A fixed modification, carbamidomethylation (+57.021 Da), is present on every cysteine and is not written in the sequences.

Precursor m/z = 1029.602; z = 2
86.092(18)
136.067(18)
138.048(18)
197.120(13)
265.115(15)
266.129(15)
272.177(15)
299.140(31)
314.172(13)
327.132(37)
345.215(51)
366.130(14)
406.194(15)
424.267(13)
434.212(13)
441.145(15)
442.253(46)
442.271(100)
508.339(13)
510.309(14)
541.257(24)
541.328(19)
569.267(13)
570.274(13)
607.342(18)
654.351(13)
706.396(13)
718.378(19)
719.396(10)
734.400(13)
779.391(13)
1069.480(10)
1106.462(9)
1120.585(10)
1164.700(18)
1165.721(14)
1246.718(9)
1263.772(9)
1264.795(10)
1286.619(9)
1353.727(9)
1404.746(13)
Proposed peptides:
- YYELLLVNPIWLVPPTK, probability 90%
PTMs: none
Bonds covered: 7 of 16
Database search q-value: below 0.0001
Protein: Chloride channel CLIC-like protein 1 (CLCC1, Q96S66)
Residues: 282-298
Precursor neutral mass: 2057.189 Da
Order not fixed by the main ion series: E3-L4, L5-V7, N8-W11, P15-K17
Fragment matches:
86.092(18) = unassigned
136.067(18) = unassigned
138.048(18) = unassigned
197.120(13) = unassigned
265.115(15) = unassigned
266.129(15) = unassigned
272.177(15) = unassigned
299.140(31) = a2
314.172(13) = unassigned
327.132(37) = b2
345.215(51) = y3
366.130(14) = unassigned
406.194(15) = unassigned
424.267(13) = unassigned
434.212(13) = unassigned
441.145(15) = unassigned
442.253(46) = unassigned
442.271(100) = y4
508.339(13) = unassigned
510.309(14) = internal PIWL
541.257(24) = unassigned
541.328(19) = y5
569.267(13) = b4
570.274(13) = unassigned
607.342(18) = unassigned
654.351(13) = unassigned
706.396(13) = unassigned
718.378(19) = unassigned
719.396(10) = unassigned
734.400(13) = unassigned
779.391(13) = unassigned
1069.480(10) = unassigned
1106.462(9) = unassigned
1120.585(10) = unassigned
1164.700(18) = y10
1165.721(14) = unassigned
1246.718(9) = y11-NH3
1263.772(9) = unassigned
1264.795(10) = unassigned
1286.619(9) = unassigned
1353.727(9) = unassigned
1404.746(13) = b11

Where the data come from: The biological source of the sample is Homo sapiens. Protease: trypsin. These spectra were measured on TripleTOF 5600.